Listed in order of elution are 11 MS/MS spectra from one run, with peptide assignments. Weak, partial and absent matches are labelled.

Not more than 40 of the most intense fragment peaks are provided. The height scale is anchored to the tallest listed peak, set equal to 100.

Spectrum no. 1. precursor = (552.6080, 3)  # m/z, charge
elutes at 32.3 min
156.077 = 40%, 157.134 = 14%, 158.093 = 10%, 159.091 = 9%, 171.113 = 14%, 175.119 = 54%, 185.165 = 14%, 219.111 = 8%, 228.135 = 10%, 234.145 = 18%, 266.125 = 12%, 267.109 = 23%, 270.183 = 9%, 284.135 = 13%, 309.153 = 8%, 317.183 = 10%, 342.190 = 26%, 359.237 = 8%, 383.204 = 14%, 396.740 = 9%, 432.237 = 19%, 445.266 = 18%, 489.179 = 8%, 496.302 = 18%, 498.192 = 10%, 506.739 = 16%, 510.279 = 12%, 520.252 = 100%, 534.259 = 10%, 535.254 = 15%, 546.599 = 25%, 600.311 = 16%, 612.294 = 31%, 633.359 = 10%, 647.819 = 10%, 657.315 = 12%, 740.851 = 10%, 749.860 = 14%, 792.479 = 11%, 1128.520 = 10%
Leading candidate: RGQPAPTERDDAWR picked at isotope +1, probable, 90%
Formula: C69H107N25O23
Order not fixed by the main ion series: G2-Q3, P4-A5, P6-D11
Assignments:
ion	m/z
y1	175.12
b11 2+	612.29
b3	342.19
p-NH3 3+	546.60
y3	432.24
y13 2+	749.86
b5	510.28
y11 2+	657.32
b13 2+	740.85
y1-NH3	158.09
b12 2+	647.82
y9-NH3	1128.52
immonium W	159.09

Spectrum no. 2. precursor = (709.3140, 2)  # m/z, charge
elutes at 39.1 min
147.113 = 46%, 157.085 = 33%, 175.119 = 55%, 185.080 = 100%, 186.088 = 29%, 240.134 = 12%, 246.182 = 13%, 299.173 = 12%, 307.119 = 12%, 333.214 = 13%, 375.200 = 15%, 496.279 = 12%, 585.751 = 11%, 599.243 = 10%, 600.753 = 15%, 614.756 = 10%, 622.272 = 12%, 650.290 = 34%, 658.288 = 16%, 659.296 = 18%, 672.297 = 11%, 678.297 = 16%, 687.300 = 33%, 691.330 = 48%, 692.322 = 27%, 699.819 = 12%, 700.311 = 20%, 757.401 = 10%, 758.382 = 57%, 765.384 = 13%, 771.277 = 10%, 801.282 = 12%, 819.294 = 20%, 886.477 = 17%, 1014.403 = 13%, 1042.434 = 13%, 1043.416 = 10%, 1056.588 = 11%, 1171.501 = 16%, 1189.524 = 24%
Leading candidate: none found

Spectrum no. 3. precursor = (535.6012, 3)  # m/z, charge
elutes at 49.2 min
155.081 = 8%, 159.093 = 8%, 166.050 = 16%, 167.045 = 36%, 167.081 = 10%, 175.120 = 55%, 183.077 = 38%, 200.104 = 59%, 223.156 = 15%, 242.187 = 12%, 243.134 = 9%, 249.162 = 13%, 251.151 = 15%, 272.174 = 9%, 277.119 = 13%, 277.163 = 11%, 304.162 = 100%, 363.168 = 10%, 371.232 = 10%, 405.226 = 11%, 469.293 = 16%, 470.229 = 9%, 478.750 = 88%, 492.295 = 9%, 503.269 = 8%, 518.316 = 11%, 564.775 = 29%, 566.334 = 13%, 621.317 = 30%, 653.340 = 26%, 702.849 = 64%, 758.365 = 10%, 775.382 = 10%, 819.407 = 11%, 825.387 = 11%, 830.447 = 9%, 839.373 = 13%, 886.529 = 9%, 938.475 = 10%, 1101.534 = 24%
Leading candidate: AQYLGDGPLRNDER picked at isotope +1, probable, 90%
Formula: C67H106N22O24
Order not fixed by the main ion series: A1-Q2, G5-D6, G7-D12
Assignments:
ion	m/z
y2	304.16
y8 2+	478.75
y12 2+	702.85
b2	200.10
y1	175.12
b2-NH3	183.08
y11 2+	621.32
y10 2+	564.78
y8-H2O	938.48
b3	363.17
y13-NH3 2+	758.37
int GP	155.08

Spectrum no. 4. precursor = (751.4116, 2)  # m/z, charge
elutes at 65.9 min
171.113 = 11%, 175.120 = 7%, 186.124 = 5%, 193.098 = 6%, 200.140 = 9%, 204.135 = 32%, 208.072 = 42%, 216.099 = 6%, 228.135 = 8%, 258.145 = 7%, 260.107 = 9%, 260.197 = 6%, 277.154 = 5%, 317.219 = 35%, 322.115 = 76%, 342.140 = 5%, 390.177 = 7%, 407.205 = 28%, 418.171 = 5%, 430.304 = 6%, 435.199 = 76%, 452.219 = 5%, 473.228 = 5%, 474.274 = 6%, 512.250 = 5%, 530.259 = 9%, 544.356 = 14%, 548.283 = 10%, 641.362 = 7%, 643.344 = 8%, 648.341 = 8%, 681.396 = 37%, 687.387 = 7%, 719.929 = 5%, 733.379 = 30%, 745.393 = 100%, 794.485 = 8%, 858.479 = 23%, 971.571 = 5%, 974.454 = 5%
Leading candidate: VASGSQILPPVM[Oxidation]TGK picked at isotope +1, confident, 98%
Formula: C65H113N17O21S
Order not fixed by the main ion series: V1-A2, G4-Q6, P10-V11, M12-T13, G14-K15
Assignments:
ion	m/z
y7	745.39
y7-CH4SO	681.40
y2	204.14
y8	858.48
b2	171.11
b6	530.26
b7	643.34
y6	648.34
y8-CH4SO	794.49
b3	258.15
int SQ	216.10
y9	971.57
b6-H2O	512.25
y2-H2O	186.12
y4	452.22

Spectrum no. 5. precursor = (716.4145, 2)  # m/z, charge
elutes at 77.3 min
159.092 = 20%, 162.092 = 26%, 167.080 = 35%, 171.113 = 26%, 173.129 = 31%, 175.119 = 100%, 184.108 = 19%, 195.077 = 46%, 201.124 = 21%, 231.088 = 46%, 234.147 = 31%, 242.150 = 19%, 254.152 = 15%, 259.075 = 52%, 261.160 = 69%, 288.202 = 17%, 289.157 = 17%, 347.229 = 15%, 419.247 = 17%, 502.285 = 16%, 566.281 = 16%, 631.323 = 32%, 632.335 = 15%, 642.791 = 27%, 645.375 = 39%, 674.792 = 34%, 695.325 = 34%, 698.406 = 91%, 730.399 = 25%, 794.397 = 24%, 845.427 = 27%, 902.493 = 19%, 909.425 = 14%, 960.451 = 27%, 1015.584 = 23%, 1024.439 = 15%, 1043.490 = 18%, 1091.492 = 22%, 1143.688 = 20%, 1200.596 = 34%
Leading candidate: [Delta:H(2)C(2)]-VYKLENNVVLSK, unlikely, 35%
Assignments:
ion	m/z
a2	261.16
y11-NH3 2+	645.38
y2	234.15
y9	1015.58
y10	1143.69
y8	902.49
b2	289.16
y3	347.23

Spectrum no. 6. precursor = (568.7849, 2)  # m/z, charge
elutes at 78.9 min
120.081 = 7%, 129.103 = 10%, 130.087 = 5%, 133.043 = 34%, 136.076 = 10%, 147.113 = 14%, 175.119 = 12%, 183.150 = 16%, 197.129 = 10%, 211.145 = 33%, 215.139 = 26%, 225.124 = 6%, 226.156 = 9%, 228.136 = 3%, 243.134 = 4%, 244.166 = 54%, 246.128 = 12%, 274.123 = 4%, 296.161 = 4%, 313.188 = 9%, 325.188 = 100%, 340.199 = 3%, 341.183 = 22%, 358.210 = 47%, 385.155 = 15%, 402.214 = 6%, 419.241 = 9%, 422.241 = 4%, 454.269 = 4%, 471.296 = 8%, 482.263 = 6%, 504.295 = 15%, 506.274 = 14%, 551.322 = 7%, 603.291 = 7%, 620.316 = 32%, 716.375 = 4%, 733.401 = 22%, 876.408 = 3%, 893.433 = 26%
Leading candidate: ELC[Carbamidomethyl]LNSPFR picked at isotope +1, confident, 99%
Formula: C49H78N14O15S
Order not fixed by the main ion series: E1-L2, P7-F8
Assignments:
ion	m/z
immonium C(cam)	133.04
y5	620.32
y7	893.43
a2	215.14
y6	733.40
b3-H2O	385.16
y4	506.27
y1	175.12
y3	419.24
immonium F	120.08
y5-NH3	603.29
b2-H2O	225.12
y3-NH3	402.21
y6-NH3	716.38
b2	243.13
y7-NH3	876.41

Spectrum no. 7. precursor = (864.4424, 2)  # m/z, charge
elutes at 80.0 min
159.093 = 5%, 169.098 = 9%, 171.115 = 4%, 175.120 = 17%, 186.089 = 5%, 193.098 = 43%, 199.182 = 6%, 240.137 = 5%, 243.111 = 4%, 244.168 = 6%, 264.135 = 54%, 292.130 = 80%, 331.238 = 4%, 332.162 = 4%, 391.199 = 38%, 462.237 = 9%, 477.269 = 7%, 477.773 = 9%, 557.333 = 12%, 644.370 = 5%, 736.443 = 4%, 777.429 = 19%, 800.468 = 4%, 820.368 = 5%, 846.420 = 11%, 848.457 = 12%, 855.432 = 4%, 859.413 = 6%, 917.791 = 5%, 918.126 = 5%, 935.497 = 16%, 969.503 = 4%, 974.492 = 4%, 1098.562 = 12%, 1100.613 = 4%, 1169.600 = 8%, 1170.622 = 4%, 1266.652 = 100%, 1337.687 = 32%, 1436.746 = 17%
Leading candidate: [Carbamidomethyl]-YAVAPAYSAPYVTAAR, likely, 70%
Assignments:
ion	m/z
y12	1266.65
b2	292.13
a2	264.14
a1	193.10
b3	391.20
y13	1337.69
y7	777.43
y14	1436.75
y1	175.12
y9	935.50
y10	1098.56
b4	462.24
int AP	169.10
y11	1169.60
int APA	240.14
p-H2O 2+	855.43
int AV	171.12
int PAY	332.16

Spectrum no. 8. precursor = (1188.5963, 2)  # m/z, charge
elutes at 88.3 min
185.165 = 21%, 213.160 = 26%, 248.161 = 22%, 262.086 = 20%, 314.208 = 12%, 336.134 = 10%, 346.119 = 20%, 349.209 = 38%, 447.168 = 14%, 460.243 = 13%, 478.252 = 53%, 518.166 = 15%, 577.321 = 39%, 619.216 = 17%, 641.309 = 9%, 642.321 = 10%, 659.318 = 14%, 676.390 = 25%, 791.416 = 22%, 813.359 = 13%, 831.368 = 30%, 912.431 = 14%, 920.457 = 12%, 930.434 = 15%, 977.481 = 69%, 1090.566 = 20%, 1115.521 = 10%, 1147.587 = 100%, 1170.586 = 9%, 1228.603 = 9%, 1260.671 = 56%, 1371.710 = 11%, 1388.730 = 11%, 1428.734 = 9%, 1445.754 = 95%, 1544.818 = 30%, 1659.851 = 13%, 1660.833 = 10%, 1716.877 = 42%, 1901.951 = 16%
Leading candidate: VLTC[Carbamidomethyl]GQGDVGQLGLGEDVVETTK picked at isotope +1, confident, 99%
Formula: C99H167N27O38S
Order not fixed by the main ion series: V1-L2, G5-Q6, T22-K23
Assignments:
ion	m/z
y11	1147.59
y14	1445.75
y9	977.48
y12	1260.67
y4	478.25
y17	1716.88
y5	577.32
y3	349.21
b8	831.37
y15	1544.82
b2	213.16
y6	676.39
y7	791.42
y2	248.16
a2	185.17
int C[Carbamidomethyl]GQ	346.12
int TC[Carbamidomethyl]	262.09
y10	1090.57
y19	1901.95
b9	930.43
b6	659.32
b9-H2O	912.43
int TC[Carbamidomethyl]GQ	447.17
b8-H2O	813.36
y4-H2O	460.24
y16	1659.85
b3	314.21
y8	920.46
y13-NH3	1371.71
y13	1388.73
b11	1115.52
y14-NH3	1428.73
b12	1228.60
b6-H2O	641.31

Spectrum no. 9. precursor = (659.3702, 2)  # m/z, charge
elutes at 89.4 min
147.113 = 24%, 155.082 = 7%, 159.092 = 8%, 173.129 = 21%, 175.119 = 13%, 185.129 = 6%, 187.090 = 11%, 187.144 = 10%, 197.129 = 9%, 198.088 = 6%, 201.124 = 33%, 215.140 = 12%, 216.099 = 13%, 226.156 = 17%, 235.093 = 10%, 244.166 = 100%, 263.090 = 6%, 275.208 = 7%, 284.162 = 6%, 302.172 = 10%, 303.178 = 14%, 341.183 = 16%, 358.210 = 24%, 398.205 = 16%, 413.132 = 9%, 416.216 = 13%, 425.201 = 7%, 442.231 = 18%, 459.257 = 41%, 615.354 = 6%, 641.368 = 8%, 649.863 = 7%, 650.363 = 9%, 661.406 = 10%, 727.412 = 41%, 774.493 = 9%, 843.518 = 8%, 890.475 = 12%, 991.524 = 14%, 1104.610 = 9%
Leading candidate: QADDIISWLKK picked at isotope +1, possible, 60%
Assignments:
ion	m/z
y1	147.11
y5	661.41
y6	774.49
p-NH3 2+	650.36
b4-NH3	413.13
immonium W	159.09
y2	275.21
p-H2O 2+	649.86

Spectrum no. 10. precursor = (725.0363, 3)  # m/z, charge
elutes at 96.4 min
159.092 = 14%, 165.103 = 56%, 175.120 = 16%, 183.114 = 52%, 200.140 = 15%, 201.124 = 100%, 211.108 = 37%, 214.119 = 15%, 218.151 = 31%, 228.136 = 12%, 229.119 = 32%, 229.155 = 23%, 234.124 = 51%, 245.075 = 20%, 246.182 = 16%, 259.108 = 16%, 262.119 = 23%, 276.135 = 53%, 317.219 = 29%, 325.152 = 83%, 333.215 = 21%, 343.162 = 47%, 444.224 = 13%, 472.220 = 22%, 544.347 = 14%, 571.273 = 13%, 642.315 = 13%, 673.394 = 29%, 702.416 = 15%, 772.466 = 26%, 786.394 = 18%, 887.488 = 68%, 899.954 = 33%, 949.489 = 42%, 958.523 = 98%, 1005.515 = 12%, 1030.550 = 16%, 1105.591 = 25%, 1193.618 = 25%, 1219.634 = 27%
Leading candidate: none found

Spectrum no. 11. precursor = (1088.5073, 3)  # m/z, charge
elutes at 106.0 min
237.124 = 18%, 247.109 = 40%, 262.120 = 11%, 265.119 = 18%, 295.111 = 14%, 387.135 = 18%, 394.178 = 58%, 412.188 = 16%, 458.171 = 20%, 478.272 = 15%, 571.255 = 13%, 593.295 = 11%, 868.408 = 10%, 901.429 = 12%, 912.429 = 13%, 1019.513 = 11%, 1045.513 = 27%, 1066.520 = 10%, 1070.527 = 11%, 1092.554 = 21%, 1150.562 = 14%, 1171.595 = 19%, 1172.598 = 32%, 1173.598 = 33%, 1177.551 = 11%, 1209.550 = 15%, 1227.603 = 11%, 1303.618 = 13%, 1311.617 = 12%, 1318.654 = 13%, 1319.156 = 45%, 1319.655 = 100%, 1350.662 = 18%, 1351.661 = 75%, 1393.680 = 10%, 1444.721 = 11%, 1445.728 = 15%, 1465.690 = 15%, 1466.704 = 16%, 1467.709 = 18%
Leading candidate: unassigned

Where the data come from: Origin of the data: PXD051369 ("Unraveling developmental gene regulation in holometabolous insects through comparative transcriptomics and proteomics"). Material from Bombyx mori was analysed. Sample conditions: material: whole animal; time: pupa, day 3 post-pupation; stage: pupa. Digested with trypsin. The instrument in this experiment was Orbitrap Exploris 480; ions were fragmented by HCD.